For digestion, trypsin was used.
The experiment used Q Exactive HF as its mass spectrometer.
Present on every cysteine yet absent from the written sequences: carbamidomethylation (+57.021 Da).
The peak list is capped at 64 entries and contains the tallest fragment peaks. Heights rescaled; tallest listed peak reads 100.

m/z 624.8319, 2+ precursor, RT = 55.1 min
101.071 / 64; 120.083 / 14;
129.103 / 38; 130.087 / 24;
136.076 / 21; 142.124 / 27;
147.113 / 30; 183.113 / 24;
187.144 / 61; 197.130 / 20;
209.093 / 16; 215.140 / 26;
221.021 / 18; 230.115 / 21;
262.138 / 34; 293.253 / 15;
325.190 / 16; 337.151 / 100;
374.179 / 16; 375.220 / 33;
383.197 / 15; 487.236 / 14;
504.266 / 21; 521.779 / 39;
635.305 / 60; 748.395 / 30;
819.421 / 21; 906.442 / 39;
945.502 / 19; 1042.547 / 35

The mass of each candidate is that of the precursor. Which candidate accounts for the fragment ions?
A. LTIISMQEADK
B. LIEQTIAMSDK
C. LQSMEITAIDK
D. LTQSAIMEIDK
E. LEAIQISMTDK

D, sequence LTQSAIMEIDK. Ion matches (b and y): 3 for A, 3 for B, 4 for C, 8 for D and 2 for E.

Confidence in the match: confident, 99%
What each peak is: immonium Q = 101.071; y1-H2O = 129.103; y1-NH3 = 130.087; y1 = 147.113; a2 = 187.144; b2-H2O = 197.130; b2 = 215.140; internal-TQ = 230.115; y2 = 262.138; b3-H2O = 325.190; y3 = 375.220; y4-NH3 = 487.236; y4 = 504.266; y5 = 635.305; y6 = 748.395; y7 = 819.421